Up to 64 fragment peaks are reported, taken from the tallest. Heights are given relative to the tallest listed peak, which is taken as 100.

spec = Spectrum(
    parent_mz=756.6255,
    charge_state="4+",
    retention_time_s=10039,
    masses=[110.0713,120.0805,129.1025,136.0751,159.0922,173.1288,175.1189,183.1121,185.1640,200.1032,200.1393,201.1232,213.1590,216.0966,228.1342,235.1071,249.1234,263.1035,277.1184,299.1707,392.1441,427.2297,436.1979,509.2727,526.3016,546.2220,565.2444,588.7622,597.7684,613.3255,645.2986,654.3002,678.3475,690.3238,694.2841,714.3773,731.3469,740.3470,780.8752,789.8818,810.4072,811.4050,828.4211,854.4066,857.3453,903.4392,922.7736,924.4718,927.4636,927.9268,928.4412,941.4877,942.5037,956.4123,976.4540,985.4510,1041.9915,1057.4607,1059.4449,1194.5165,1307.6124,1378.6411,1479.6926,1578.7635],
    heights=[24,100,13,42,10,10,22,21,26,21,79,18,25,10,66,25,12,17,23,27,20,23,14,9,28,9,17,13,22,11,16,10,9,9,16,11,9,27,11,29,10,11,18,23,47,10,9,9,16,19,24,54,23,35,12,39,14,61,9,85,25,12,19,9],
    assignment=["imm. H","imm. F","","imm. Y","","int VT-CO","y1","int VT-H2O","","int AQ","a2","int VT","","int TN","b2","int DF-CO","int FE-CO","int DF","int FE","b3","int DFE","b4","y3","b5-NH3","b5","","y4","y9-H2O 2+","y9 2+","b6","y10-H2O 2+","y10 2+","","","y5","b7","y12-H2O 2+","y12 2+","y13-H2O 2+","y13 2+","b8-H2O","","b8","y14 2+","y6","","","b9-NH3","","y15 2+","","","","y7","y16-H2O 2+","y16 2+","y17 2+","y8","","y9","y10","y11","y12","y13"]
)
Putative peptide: NLAQVSTNLLDFEVTALHTVYEETC(+57.02)R
Certainty: firm
Precursor mass error: +0.8 ppm
Backbone bonds with an ion: 23 of 25
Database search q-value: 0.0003
Protein: Formimidoyltransferase-cyclodeaminase (FTCD, O95954)
Protein positions: 230-255
Taxon: Homo sapiens
Order not shown by the fragments: N1-L2, T24-C25

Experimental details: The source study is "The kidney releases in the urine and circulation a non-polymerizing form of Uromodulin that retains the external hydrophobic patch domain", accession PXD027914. Species sampled: Homo sapiens. The sample: material: urine; method: Orbitrap Exploris 480, FAIMS 3 compensation voltages, 180 min gradient. Protease: trypsin. Method used for fragmentation: HCD.